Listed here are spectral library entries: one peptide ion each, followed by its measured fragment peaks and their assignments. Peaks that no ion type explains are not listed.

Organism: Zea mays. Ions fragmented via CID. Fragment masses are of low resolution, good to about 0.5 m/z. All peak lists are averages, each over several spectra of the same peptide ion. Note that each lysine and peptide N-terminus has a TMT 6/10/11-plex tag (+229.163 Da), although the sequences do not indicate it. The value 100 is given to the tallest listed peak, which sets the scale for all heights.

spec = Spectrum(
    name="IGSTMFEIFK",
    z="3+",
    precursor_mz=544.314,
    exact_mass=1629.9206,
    mzs=np.array([262.21, 318.71, 376.39, 433.76, 447.87, 456.78, 487.28, 489.31, 498.23, 505.40, 554.70, 570.44, 588.38, 618.36, 628.23, 636.55, 719.38, 720.40, 765.62, 866.50, 995.37, 996.44, 1108.71]),
    intensities=np.array([2, 6, 82, 8, 2, 5, 4, 7, 35, 6, 82, 4, 5, 2, 100, 13, 42, 2, 3, 16, 70, 2, 9]),
    ion=["y2++", "y3++", "y1", "b6++", "y5-H2O++", "y5++", "b3", "b7-H2O++", "b7++", "y2-H2O", "b8++", "b4-H2O", "b4", "y3-H2O", "b9++", "y3", "b5", "b5 isotope", "y4", "b6", "b7", "b7 isotope", "b8"]
)
Confidence: 99%

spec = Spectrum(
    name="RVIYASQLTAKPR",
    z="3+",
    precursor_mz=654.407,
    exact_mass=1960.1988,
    mzs=np.array([272.27, 386.33, 524.30, 564.11, 565.58, 581.24, 611.46, 682.44, 700.48, 744.48, 788.76, 801.61, 802.72, 815.55, 846.01, 894.36, 914.74, 1047.57, 1332.70]),
    intensities=np.array([15, 22, 46, 38, 35, 23, 20, 12, 34, 17, 30, 44, 22, 16, 28, 100, 17, 14, 14]),
    ion=["y2", "b1", "b7++", "b11+++", "y8++", "b8++", "y3-H2O", "y10++ or y4-H2O", "y4", "b4-NH3", "y12++", "y5", "y5 isotope", "b5-NH3", "b11++", "b12++", "y6", "b7", "b10"]
)
Confidence: 99%

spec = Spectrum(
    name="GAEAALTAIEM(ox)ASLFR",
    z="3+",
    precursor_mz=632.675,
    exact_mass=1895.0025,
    mzs=np.array([322.27, 435.35, 448.68, 522.23, 558.26, 577.85, 578.85, 593.54, 687.77, 722.30, 731.33, 740.38, 742.51, 778.82, 787.76, 843.51, 851.43, 861.36, 869.40, 914.36, 982.39, 1027.66]),
    intensities=np.array([33, 29, 24, 14, 6, 4, 5, 5, 38, 28, 51, 9, 6, 100, 30, 4, 4, 32, 16, 9, 3, 11]),
    ion=["y2", "y3", "b8-H2O++", "y4", "b4", "y10++", "b10++", "y5", "b12++", "y6-H2O or b13-H2O++", "b13++", "y6", "b6", "b14-H2O++", "b14++", "b7", "y7-H2O", "b15++", "y7", "b8", "y8", "b9"]
)
Confidence: 99%